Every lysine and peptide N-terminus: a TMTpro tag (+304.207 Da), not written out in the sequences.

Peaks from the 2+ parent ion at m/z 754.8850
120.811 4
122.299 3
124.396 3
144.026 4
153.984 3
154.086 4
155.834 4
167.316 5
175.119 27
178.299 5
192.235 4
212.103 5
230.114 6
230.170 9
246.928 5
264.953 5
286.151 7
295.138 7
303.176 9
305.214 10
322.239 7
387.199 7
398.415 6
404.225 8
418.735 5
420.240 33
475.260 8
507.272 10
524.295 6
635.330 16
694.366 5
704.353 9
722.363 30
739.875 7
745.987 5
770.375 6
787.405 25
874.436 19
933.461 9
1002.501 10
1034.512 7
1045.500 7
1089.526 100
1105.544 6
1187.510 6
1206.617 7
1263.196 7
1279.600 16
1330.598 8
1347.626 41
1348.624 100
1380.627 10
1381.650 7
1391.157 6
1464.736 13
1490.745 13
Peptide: DSQSPNTATQR [0.99]
Mods: only the fixed ones
Chemical formula: C54[13C]7H102N18[15N]2O24
Theoretical neutral mass: 1507.7551 Da
Matched intensity: 52%
Bond coverage: 9 of 10
Protein's organism: Mus musculus
Peak identities:
175.119  y1
212.103  PN internal
230.114  TQ internal
286.151  y2-NH3
303.176  y2
305.214  cleaved tag
387.199  y3-NH3
404.225  y3
420.240  b1
475.260  y4
507.272  b2
635.330  b3
694.366  a4
704.353  b4-H2O
722.363  b4
770.375  y7-NH3
787.405  y7
874.436  y8
933.461  b6
1002.501  y9
1034.512  b7
1089.526  y10
1105.544  b8

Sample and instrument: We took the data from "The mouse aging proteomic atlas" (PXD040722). The sample was obtained from Mus musculus. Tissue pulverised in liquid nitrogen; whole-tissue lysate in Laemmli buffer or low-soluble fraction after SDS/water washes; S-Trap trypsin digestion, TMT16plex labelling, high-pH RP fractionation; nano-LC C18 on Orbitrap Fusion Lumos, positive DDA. The digestion used trypsin. MS used: Orbitrap Fusion Lumos.